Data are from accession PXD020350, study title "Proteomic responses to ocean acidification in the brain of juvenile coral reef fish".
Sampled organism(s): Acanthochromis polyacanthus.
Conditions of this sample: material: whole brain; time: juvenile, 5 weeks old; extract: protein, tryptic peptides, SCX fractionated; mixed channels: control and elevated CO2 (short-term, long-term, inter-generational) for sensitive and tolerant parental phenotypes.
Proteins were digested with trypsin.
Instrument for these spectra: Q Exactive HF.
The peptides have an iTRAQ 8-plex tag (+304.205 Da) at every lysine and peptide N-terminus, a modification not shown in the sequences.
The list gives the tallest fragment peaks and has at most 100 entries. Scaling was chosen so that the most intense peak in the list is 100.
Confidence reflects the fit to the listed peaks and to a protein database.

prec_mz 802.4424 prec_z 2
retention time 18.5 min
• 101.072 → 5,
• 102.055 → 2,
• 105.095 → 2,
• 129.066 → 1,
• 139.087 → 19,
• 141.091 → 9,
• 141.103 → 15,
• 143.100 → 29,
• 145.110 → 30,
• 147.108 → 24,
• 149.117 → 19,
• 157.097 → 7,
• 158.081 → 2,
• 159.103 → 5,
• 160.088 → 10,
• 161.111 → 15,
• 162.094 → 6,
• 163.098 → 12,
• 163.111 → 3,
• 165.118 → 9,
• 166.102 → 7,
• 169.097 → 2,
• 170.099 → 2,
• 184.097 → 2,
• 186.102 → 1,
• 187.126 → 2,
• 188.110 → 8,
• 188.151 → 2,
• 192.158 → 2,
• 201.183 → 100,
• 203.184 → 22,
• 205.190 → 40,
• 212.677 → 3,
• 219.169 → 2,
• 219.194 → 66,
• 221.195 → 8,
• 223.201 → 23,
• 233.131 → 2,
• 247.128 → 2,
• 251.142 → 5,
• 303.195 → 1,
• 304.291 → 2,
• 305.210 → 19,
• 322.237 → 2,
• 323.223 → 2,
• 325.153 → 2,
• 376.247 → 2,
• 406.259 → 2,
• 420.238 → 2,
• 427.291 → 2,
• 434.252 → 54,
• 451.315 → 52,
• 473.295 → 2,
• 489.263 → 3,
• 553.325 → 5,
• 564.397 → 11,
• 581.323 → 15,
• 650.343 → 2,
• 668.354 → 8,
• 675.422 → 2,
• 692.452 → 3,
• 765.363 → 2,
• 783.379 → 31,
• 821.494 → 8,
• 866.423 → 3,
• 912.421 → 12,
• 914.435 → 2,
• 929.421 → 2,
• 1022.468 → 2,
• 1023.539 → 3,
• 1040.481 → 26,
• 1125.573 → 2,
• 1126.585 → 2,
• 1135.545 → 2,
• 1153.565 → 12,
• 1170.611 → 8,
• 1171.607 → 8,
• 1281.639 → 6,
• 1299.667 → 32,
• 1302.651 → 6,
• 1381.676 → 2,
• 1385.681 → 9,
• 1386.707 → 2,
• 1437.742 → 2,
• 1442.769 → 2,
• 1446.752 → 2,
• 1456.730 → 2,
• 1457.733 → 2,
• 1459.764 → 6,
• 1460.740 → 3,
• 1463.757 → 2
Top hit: EFSDEQIK (very strong)
Formula: C57[13C]14H114N16[15N]2O23
Share of listed intensity explained: 32%
Measured neutral mass: 1602.870 Da
Assignments: 101.072 (imm Q), 102.055 (imm E), 305.210 (intact tag), 406.259 (a1), 434.252 (b1), 451.315 (y1), 553.325 (a2), 564.397 (y2), 581.323 (b2), 650.343 (b3-18), 668.354 (b3), 675.422 (y3-17), 692.452 (y3), 765.363 (b4-18), 783.379 (b4), 821.494 (y4), 912.421 (b5), 1022.468 (b6-18), 1023.539 (y6), 1040.481 (b6), 1125.573 (a7), 1126.585 (a7 13C), 1135.545 (b7-18), 1153.565 (b7), 1170.611 (y7), 1171.607 (y7 13C)